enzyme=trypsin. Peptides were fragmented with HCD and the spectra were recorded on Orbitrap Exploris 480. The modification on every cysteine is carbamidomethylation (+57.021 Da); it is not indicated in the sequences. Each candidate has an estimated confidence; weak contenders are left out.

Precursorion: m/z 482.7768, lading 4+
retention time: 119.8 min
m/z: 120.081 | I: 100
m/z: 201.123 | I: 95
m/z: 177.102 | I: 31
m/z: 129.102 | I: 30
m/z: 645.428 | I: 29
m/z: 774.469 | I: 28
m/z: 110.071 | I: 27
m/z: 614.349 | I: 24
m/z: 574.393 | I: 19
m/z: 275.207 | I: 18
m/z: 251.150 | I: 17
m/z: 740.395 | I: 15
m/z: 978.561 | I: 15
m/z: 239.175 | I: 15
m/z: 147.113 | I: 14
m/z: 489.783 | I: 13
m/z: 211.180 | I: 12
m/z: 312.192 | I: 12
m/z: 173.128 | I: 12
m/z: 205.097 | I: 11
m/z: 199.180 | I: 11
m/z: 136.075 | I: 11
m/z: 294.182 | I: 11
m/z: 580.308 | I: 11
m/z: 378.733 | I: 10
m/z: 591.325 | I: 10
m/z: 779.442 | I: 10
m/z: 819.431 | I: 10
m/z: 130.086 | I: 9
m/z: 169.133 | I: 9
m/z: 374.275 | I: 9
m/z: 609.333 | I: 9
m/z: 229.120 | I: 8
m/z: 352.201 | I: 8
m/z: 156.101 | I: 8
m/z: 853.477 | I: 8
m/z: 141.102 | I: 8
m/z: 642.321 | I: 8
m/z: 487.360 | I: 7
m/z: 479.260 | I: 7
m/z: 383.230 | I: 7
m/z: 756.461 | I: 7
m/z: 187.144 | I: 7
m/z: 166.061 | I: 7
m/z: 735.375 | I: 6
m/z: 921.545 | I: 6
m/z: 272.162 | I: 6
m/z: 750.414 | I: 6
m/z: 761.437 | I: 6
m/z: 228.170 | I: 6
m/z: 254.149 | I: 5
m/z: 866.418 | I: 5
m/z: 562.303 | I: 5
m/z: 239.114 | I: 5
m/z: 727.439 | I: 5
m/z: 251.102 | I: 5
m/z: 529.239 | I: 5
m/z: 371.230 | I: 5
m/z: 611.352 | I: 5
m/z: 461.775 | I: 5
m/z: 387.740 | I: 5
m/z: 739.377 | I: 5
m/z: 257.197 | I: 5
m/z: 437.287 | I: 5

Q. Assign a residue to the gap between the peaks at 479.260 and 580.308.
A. Gap 101.048: threonine (T), residue mass 101.048.

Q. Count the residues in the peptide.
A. Number of residues: 18.

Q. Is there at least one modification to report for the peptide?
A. None to report.

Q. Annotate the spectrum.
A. 147.11: y1 +K; 275.21: y2 +K; 374.28: y3 +V; 487.36: y4 +L; 574.39: y5 +S; 645.43: y6 +A; 774.47: y7 +E; 387.74: y7^2; 921.55: y8 +F; 978.56: y9 +G; 489.78: y9^2; 229.12: b2 +DI; 479.26: b4 +IH; 580.31: b5 +T; 750.41: b7 +IG; 129.10: y1-H2O; 130.09: y1-NH3; 257.20: y2-H2O; 756.46: y7-H2O; 378.73: y7-H2O^2; 562.30: b5-H2O; 819.43: b8-H2O; 201.12: a2; 177.10: internal-GF-CO; 205.10: internal-GF; 228.17: internal-VK; 239.11: internal-HT; 251.15: internal-IH; 254.15: internal-TIG-H2O; 272.16: internal-TIG; 371.23: internal-IGSL; 110.07: imm H; 120.08: imm F

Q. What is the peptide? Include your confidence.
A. {"DIIHTIGSLGFEASLVKK": "99%"}

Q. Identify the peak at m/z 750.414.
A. The peak at m/z 750.414 comes from b7, that is, the first 7 residues (DIIHTIG), charge 1+.